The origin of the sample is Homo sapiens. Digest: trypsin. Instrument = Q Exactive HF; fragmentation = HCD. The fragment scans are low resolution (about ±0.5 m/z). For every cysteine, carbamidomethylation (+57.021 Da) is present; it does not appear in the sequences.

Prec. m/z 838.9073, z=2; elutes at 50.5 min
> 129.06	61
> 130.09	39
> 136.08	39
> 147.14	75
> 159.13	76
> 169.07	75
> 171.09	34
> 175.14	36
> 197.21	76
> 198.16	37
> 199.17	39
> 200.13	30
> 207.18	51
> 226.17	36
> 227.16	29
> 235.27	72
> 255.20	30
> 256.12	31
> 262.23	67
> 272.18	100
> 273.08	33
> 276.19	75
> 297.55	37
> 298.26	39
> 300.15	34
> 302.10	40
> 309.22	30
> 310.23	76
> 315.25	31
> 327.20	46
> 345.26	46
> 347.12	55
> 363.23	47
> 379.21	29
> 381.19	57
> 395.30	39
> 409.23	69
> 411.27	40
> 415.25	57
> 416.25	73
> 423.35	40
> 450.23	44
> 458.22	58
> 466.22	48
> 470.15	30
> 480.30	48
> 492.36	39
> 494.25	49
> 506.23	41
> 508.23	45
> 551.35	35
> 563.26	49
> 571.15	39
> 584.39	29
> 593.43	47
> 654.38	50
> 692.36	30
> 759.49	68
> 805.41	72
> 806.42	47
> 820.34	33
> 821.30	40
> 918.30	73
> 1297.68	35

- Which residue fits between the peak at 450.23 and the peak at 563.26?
  The gap comes to 113.03. The residue that fits is leucine or isoleucine (L/I), residue mass 113.08.

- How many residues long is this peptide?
  Length: 14 residues.

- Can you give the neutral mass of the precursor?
  With 1.00728 as the proton mass, (m/z − 1.00728) × 2 = 1675.800 Da.

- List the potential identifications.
  YALCHCLPVLSTDK
Estimated probability: 0.99
Not ruled out: none

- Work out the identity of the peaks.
  - y(1), 147.14
- a(2), 207.18
- b(2), 235.27
- y(2), 262.23
- y(3), 363.23
- y(4), 450.23
- b(4), 508.23
- y(5), 563.26
- y(7), 759.49
- b(6), 805.41
- b(6) iso1, 806.42

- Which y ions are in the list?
  y1, y2, y3, y4, y5 and y7.

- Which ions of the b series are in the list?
  b2, b4 and b6.